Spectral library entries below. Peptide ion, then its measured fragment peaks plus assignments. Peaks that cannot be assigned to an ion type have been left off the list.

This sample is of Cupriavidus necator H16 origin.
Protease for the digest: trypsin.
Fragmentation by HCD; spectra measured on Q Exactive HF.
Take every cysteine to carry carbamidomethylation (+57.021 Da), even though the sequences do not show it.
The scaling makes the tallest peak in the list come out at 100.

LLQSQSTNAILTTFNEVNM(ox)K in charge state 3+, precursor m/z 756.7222
(1099.5089,100) y9
(943.4846,89) b9
(408.1911,80) y3
(897.4131,80) y7
(750.3452,76) y6
(199.1807,75) a2
(998.4601,66) y8
(1212.5940,57) y10
(1035.5105,49) y9-CH4SO
(227.1755,47) b2
(833.4130,42) y7-CH4SO
(507.2596,38) y4
(934.4626,34) y8-CH4SO
(355.2340,33) b3
(1056.5692,30) b10
(686.3482,30) y6-CH4SO
(636.3026,30) y5
(926.4608,29) b9-NH3
(1148.5945,26) y10-CH4SO
(344.1927,24) y3-CH4SO
(294.1479,23) y2
(216.0981,22) internal QS
(391.1642,22) y3-NH3
(758.3992,21) b7
(1039.5472,19) b10-NH3
(570.3263,17) b5
Estimated confidence: confident

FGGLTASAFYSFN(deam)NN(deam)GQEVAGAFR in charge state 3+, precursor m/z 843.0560
(521.2836,100) y5
(1049.5021,70) y10
(450.2463,58) y4
(620.3522,57) y6
(749.3951,54) y7
(1278.5734,46) y12
(934.4756,44) y9
(322.1876,22) y2
(262.1187,21) b3
(877.4521,21) y8
(175.1192,20) y1
(1163.5468,18) y11
(1261.5494,14) y12-NH3
(687.3484,14) b8-H2O
(834.4141,13) b9-H2O
(705.3604,13) b8
(1512.6749,13) y14
(713.3239,10) y13^2
(1425.6417,10) y13
(852.4249,10) b9
(230.0774,9) internal N(deam)N
(529.2778,9) b6-H2O
(393.2251,9) y3
(1032.4813,9) y10-NH3
(547.2896,9) b6
(205.0974,8) b2
(377.1459,8) internal FN(deam)N
Estimated confidence: fairly confident